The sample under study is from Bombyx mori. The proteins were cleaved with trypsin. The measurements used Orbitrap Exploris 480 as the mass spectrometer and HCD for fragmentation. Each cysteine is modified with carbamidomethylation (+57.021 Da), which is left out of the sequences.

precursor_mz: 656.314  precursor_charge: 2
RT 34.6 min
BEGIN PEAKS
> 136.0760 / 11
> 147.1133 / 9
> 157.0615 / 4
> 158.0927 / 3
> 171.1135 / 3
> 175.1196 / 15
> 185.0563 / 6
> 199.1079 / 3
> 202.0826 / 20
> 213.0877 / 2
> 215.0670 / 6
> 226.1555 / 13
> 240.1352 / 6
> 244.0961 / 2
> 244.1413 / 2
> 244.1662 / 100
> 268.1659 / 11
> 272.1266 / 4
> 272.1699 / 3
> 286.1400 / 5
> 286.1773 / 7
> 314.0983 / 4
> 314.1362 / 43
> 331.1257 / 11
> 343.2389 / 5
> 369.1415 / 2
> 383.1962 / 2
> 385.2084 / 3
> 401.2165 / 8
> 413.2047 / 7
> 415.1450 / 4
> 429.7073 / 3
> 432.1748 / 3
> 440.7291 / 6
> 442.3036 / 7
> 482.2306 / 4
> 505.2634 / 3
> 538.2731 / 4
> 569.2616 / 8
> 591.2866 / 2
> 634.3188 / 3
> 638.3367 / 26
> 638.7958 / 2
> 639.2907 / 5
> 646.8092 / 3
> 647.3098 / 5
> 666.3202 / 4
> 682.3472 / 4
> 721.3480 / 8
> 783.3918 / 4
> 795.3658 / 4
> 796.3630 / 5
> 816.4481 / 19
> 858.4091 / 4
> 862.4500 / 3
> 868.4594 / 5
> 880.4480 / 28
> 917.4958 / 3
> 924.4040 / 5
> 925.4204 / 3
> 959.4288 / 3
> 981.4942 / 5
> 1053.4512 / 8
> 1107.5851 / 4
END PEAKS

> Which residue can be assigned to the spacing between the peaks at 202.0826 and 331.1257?
A difference of 129.0431 is observed; it matches glutamate (E), residue mass 129.0426.

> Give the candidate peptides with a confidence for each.
SNETPTISSM[Oxidation]TK
Estimated confidence: 0.90

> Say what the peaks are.
  147.1133 y1
  185.0563 b2-NH3
  202.0826 b2
  314.0983 b3-NH3
  331.1257 b3
  383.1962 y7-H2O^2
  415.1450 b4-NH3
  432.1748 b4
  440.7291 y8^2
  482.2306 y4
  505.2634 y5-CH4SO
  569.2616 y5
  647.3098 parent-H2O^2
  682.3472 y6
  783.3918 y7
  816.4481 y8-CH4SO
  880.4480 y8
  917.4958 y9-CH4SO
  981.4942 y9